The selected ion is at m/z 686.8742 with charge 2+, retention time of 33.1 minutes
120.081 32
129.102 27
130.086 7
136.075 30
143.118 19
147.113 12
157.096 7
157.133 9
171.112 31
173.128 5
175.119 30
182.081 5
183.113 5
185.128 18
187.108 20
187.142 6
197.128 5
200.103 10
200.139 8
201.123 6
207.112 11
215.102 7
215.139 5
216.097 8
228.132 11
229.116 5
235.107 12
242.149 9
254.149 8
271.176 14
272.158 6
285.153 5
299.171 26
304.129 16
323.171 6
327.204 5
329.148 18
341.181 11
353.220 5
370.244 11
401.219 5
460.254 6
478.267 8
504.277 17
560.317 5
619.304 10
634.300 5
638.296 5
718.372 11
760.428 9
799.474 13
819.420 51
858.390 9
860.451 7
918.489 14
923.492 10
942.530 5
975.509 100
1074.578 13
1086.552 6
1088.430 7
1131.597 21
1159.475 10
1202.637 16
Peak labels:
y1	175.119
y4	504.277
y5	619.304
y6	718.372
y7	819.420
y8	918.489
y9	975.509
y10	1074.578
y11	1131.597
y12	1202.637
b2	171.112
b3	242.149
b4	299.171
a2	143.118
a4	271.176
int GV-CO	129.102
int GV	157.096
int VT-CO	173.128
int VT-H2O	183.113
int VD-CO	187.108
int TL-H2O	197.128
int AAG	200.103
int VT	201.123
int VD	215.102
int TL	215.139
int AGV	228.132
int LD	229.116
int AGVG	285.153
Best hit: VAAGVGVTVDTLDR
How sure: 0.99
Runners-up: none found
PTMs: none | Molecular formula: C58H101N17O21 | Precursor mass error: -1.4 ppm | Bonds covered: 10 of 13 | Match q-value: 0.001 | Measured neutral mass: 1371.734 Da

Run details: For digestion, trypsin was used. How were the spectra acquired? On Q Exactive HF, using HCD.